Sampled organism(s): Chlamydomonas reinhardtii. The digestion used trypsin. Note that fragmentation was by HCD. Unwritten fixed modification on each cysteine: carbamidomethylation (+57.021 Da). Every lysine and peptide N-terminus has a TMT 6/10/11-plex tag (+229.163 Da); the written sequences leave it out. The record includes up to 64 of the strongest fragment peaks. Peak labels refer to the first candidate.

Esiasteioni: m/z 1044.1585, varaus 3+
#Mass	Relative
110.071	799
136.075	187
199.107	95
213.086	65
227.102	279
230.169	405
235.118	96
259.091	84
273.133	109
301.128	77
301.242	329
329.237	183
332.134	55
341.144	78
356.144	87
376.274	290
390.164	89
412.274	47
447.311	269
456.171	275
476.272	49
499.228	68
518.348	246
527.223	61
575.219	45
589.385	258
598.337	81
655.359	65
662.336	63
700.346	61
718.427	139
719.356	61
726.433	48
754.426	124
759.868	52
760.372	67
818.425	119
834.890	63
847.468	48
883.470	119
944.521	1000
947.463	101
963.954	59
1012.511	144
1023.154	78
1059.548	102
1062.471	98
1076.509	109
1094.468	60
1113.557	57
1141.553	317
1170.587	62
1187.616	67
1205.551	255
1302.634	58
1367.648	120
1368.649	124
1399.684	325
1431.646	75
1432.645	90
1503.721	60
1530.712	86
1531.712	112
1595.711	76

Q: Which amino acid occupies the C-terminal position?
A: Lysine (K).

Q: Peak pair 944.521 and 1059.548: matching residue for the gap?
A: For a gap of 115.027, the match is aspartate (D), with residue mass 115.027.

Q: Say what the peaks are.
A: 376.27 y1, 447.31 y2, 518.35 y3, 589.39 y4, 718.43 y5, 847.47 y6, 944.52 y7, 1059.55 y8, 1187.62 y9, 1399.68 y11, 700.35 y11²⁺, 329.24 b1, 476.27 b2, 662.34 b4, 719.36 b5, 818.43 b6, 947.46 b7, 1076.51 b8, 1205.55 b9, 1431.65 b11, 1170.59 y9-NH3, 759.87 y12-H2O²⁺, 412.27 b2-CH4SO, 598.34 b4-CH4SO, 655.36 b5-CH4SO, 754.43 b6-CH4SO, 883.47 b7-CH4SO, 1012.51 b8-CH4SO, 1141.55 b9-CH4SO, 1367.65 b11-CH4SO, 1530.71 b12-CH4SO, 301.24 a1, 199.11 int EP-CO, 213.09 int PD, 227.10 int EP, 235.12 int HP, 259.09 int EE, 273.13 int YH-CO, 301.13 int YH, 341.14 int PDQ, 356.14 int EEP, 390.16 int PEY, 456.17 int PDQD, 527.22 int PEYH, 110.07 Imm-H, 136.08 Imm-Y, 230.17 tag ion, 760.37 y12-H2O²⁺ 13C, 1368.65 b11-CH4SO 13C, 1432.65 b11 13C, 1531.71 b12-CH4SO 13C

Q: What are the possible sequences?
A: VM[Oxidation]GEGVEEEPEYHPDQDPEEAAAK
Confidence: confident